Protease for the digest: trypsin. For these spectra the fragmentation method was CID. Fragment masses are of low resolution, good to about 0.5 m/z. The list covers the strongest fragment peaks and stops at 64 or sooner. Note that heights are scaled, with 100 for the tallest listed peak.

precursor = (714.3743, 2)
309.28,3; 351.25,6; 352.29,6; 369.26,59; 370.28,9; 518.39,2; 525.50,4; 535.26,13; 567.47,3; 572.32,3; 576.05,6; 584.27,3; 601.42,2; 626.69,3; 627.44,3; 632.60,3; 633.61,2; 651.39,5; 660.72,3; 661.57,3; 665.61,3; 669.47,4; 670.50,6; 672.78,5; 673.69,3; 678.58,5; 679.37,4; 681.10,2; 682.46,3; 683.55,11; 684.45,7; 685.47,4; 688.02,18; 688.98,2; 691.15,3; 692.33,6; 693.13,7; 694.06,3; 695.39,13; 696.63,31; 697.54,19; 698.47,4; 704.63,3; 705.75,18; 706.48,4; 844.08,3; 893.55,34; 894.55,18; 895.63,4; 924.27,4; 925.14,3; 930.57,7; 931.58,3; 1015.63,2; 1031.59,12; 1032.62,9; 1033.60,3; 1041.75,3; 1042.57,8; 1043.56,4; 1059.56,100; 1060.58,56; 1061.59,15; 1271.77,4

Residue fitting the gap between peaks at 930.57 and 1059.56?
The separation is 128.99, consistent with glutamate (E) at residue mass 129.04.

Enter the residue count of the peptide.
It contains 12 residues.

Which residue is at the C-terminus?
Arginine, i.e. R.

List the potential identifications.
YNTRPLGQEPPR, probability 99%

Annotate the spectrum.
1059.56 (b9) | 369.26 (y3) | 1060.58 (b9 M+1) | 893.55 (y8) | 705.75 (parent-18^2) | 894.55 (y8 M+1) | 535.26 (b4) | 1031.59 (y9-18 or a9) | 683.55 (y6) | 370.28 (y3 M+1) | 1042.57 (b9-17) | 930.57 (b8) | 1043.56 (b9-17 M+1) | 931.58 (b8 M+1) | 518.39 (b4-17)